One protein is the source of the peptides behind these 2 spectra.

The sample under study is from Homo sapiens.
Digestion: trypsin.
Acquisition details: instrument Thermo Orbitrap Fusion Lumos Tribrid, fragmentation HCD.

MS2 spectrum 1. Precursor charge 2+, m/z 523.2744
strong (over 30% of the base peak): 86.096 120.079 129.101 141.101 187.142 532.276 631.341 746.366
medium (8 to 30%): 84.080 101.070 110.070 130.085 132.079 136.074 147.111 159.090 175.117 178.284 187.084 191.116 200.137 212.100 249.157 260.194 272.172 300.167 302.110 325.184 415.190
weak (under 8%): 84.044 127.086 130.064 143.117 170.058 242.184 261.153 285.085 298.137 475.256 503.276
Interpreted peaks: 86.096: L/I immonium, 159.090: W immonium, 175.117: y(1), 272.172: a(2), 300.167: b(2), 302.110: internal-WD, 415.190: b(3), 475.256: y(5), 532.276: y(6), 631.341: y(7), 746.366: y(8)
Shortlist:
1. LWDVGSGVGR	almost certain

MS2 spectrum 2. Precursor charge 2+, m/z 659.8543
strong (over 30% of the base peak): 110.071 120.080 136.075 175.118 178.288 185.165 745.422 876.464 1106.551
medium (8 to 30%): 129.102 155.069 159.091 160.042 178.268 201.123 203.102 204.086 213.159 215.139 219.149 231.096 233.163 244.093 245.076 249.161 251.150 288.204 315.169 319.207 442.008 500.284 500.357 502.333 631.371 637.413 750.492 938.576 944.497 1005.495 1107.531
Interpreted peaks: 175.118: y(1), 185.165: a(2), 213.159: b(2), 502.333: y(4), 631.371: y(5), 745.422: y(6), 876.464: y(7), 1005.495: y(8), 1106.551: y(9)
Shortlist:
1. LVTEMNELLTR	almost certain

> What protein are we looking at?
Laminin subunit alpha-2 (LAMA2, P24043).